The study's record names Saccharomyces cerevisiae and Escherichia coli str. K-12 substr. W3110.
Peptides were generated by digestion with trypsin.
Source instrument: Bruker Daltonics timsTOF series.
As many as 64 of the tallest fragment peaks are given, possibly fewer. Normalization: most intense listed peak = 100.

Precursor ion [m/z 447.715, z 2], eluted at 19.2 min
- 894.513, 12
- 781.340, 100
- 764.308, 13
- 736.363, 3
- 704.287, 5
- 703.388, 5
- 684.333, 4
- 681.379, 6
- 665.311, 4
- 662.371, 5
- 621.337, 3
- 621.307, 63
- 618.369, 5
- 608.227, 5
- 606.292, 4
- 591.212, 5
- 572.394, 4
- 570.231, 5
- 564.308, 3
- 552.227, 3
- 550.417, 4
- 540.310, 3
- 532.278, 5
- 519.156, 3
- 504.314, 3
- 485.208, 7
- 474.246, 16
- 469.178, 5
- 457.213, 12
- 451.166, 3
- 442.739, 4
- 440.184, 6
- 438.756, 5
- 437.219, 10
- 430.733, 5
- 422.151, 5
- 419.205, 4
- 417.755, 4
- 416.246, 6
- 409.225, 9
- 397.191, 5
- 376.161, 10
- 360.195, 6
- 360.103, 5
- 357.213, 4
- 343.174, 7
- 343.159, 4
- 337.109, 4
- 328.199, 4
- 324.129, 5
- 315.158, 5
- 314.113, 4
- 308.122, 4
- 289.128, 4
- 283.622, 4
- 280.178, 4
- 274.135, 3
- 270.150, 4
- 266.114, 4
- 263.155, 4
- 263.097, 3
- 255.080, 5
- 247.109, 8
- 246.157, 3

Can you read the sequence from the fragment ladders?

Precursor record: m/z 447.715 | charge 2+ | neutral mass 893.415 Da.

y-ion ladder, read starting at the C-terminus, from H2O plus a proton (19.018):
y2 246.157: +227.139 = maybe A + R, or L/I + N, or Q + V; order not shown
y3 360.195: +114.038 = N
y4 474.246: +114.051 = N
y5 621.307: +147.061 = F
y6 781.340: +160.033 = C(+57.02)
What remains between the final y ion and the whole peptide (MH+)? 113.08 = L/I

What the steps support is LC(+57.02)FNN<227.139>; they leave the rest open. L is written for L/I.

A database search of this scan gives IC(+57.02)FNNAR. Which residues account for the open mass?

AR accounts for the 227.139 gap (calc. 227.138).
Total: 893.418 Da calculated, 893.415 Da from the precursor.

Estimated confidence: very strong
Ion assignments:
246.157 y2
360.195 y3
474.246 y4
621.307 y5
781.340 y6
343.174 y3-NH3
457.213 y4-NH3
764.308 y6-NH3
376.161 int. FNN
422.151 int. C(+57.02)FN